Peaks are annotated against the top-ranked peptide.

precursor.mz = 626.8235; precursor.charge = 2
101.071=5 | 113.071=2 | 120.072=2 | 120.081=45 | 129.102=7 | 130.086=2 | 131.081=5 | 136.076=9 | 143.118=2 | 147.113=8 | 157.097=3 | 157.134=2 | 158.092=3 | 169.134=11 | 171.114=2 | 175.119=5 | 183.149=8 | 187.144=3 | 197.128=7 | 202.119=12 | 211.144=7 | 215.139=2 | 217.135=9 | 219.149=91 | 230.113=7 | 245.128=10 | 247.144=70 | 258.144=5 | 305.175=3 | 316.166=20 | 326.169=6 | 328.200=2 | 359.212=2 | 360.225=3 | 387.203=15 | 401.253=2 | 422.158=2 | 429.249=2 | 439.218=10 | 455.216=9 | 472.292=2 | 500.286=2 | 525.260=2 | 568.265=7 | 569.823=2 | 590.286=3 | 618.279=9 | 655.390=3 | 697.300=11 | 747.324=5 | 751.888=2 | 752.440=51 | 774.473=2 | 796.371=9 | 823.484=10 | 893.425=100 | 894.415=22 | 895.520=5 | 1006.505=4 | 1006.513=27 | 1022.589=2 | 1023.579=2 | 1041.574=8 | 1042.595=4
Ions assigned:
y1 +K	147.113
y3 +YE	439.218
y4 +E	568.265
y5 +E	697.300
y6 +V	796.371
y7 +P	893.425
y8 +L	1006.513
b2 +FV	247.144
b3 +L	360.225
y1-H2O	129.102
y1-NH3	130.086
y2-H2O	258.144
a2	219.149
internal-PV-CO	169.134
internal-LP-CO	183.149
internal-PV	197.128
internal-LP	211.144
internal-PVE	326.169
internal-EEY	422.158
internal-PVEE	455.216
internal-PVEEY	618.279
imm F	120.081
imm Y	136.076
Leading candidate: FVLPVEEYEK
Assignment confidence: high
Modifications: none; Formula: C60H89N11O18; Precursor mass error: -5.0 ppm; Measured neutral mass: 1251.632 Da; Order taken from the database: F1-V2, Y8-E9

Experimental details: The sample derives from Verticillium dahliae JR2. Recorded for this sample: strain: JR2; material: mycelium; medium: simulated xylem medium; time: 2 days; extract: GFP pull-down eluate. Proteins were cut into peptides with trypsin. For these measurements the instrument was Q Exactive HF. Note that fragments of known charge are reported as if singly charged.